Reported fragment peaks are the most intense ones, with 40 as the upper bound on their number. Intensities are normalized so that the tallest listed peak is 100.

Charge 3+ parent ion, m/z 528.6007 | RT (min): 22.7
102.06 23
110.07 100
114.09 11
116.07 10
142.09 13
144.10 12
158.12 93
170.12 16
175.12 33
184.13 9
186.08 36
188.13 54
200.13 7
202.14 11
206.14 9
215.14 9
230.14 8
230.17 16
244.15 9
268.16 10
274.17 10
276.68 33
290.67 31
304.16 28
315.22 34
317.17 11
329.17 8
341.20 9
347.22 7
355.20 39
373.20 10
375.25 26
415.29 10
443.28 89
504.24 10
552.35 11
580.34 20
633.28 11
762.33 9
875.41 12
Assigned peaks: nothing assigned
Proposed peptide: none found
Measured neutral mass: 1582.780 Da

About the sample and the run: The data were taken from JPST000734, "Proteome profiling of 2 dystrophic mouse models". Species: Mus musculus. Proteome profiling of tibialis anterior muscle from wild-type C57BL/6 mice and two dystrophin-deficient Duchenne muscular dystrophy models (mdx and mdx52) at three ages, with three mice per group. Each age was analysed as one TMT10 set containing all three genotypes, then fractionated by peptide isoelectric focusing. Sample conditions: strain: C57BL/6 background; material: tibialis anterior muscle; health: mixed: healthy and Duchenne muscular dystrophy models; multiplexed genotypes: wild type, mdx, mdx52 (3 mice each); fraction: IEF fraction 41. Proteolysis: trypsin. The fragmentation method was HCD, and the measurements were made on Q Exactive.